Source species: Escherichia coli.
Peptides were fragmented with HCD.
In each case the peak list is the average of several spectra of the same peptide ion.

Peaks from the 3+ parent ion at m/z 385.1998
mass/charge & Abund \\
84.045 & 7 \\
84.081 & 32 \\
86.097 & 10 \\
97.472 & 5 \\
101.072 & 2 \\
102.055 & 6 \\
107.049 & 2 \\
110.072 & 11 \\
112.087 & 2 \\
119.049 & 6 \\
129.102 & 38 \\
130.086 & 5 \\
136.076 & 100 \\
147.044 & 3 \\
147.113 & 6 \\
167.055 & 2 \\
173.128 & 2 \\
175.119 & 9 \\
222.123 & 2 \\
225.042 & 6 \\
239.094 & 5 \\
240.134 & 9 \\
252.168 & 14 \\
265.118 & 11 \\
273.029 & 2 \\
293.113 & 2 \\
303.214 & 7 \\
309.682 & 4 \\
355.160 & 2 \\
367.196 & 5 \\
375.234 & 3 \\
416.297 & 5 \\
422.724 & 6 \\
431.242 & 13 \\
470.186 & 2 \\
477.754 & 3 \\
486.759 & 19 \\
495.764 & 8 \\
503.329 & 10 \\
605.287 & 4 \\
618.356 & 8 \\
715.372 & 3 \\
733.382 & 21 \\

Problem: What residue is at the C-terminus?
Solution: K, that is, lysine.

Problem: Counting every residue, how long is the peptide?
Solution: Residues: 9.

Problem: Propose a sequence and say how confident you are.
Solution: YEKDDSIRK (almost certain)

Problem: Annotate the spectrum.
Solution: 147.113 -> y1, 303.214 -> y2, 416.297 -> y3, 503.329 -> y4, 252.168 -> y4 2+, 618.356 -> y5, 309.682 -> y5 2+, 733.382 -> y6, 367.196 -> y6 2+, 431.242 -> y7 2+, 495.764 -> y8 2+, 293.113 -> b2, 129.102 -> y1-H2O, 130.086 -> y1-NH3, 715.372 -> y6-H2O, 486.759 -> y8-H2O 2+, 265.118 -> a2, 84.045 -> imm E-H2O, 84.081 -> imm K-NH3, 86.097 -> imm L/I, 102.055 -> imm E, 112.087 -> imm R-NH3, 136.076 -> imm Y